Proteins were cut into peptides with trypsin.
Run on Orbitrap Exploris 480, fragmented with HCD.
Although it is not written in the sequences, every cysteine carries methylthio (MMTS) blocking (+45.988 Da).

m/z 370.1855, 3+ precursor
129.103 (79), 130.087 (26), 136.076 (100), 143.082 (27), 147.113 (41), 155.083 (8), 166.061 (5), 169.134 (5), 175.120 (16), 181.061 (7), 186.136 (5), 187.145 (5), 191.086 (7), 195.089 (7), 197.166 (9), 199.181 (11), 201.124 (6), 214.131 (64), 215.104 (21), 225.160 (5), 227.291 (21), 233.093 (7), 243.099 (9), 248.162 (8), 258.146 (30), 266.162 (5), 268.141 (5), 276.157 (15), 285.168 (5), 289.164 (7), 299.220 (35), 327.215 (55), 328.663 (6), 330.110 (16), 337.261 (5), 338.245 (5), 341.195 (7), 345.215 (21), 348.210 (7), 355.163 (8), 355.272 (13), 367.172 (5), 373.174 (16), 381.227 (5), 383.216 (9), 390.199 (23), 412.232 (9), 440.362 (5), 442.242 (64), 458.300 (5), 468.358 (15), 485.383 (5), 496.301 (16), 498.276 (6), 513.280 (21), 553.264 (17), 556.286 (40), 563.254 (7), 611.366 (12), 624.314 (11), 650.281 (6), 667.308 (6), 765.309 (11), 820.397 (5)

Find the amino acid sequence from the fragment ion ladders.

The precursor sits at m/z 370.1855 with charge 3+, so the neutral mass is 1107.535 Da.

y ladder (C-terminus first), start = water + proton (19.018):
y1 147.113: +128.095 = K
y2 276.157: +129.044 = E
y3 390.199: +114.042 = N
y4 553.264: +163.065 = Y
y5 667.308: +114.044 = N
Spacing between the final y ion and MH+: 441.23 = a gap of unknown composition

b ions: N-terminus first, starting mass one proton (1.007):
b2 214.131: +213.124 = tentatively G + R, or N + V, order unknown
b3 327.215: +113.084 = L/I
b4 442.242: +115.027 = D
b5 556.286: +114.044 = N

These singly charged ions give only part of the sequence: {213.124}LDNYNEK. Leu and Ile weigh the same, so both are written L.

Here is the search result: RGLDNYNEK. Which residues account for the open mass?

213.124 Da is RG, whose residues add up to 213.123.
The peptide's calculated mass is 1107.531 Da.

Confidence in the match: confident, 99%
Marked peaks: 147.113: y1 +K, 276.157: y2 +E, 390.199: y3 +N, 553.264: y4 +Y, 667.308: y5 +N, 214.131: b2 +RG, 327.215: b3 +L, 442.242: b4 +D, 556.286: b5 +N, 129.103: y1-H2O, 130.087: y1-NH3, 258.146: y2-H2O, 373.174: y3-NH3, 650.281: y5-NH3, 765.309: y6-NH3, 186.136: a2, 299.220: a3, 136.076: Y immonium